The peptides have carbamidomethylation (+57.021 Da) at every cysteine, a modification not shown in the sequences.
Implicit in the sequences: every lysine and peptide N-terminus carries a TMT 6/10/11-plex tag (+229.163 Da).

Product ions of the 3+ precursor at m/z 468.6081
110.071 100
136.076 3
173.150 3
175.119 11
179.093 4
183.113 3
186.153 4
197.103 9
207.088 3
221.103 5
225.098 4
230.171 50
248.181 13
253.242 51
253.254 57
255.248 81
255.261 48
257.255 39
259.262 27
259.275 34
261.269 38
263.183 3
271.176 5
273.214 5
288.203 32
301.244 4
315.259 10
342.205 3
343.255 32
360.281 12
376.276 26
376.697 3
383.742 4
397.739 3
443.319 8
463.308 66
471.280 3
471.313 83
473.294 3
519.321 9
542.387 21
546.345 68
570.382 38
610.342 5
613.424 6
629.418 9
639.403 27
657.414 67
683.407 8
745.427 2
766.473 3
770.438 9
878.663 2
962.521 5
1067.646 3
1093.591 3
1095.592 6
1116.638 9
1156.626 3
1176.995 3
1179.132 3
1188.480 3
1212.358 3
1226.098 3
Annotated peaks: 110.071 = Imm-H, 197.103 = int(SH-CO), 207.088 = int(SH-H2O), 225.098 = int(SH), 230.171 = intact tag, 315.259 = a(1), 343.255 = b(1), 376.276 = y(1), 397.739 = b(5)^2, 443.319 = a(2), 463.308 = y(2), 471.313 = b(2), 542.387 = a(3), 546.345 = y(3)-CH4SO, 570.382 = b(3), 610.342 = y(3), 629.418 = a(4), 639.403 = b(4)-H2O, 657.414 = b(4), 683.407 = y(4)-CH4SO, 770.438 = y(5)-CH4SO
Peptide: LQVSHM(ox)SK
Confidence in the match: probable, 90%
Chemical formula: C55[13C]8H108N14[15N]2O17S
Calculated mass: 1402.8008 Da
Precursor mass error: +1.2 ppm
Intensity explained: 53%
Bonds covered: 7 of 7
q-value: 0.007
Taxon: Mytilus galloprovincialis
Order taken from the database: none

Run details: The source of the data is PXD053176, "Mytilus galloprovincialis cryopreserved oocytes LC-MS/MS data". Species of origin: Mytilus galloprovincialis. Experimental condition: material: oocytes; multiplexed conditions: seawater control, DMSO 1.5 M, ethylene glycol 1.5 M, each cryoprotectant with flash freezing or monitored slow freezing; fraction: 8. Proteins were digested with trypsin. Acquired on LTQ Orbitrap Elite.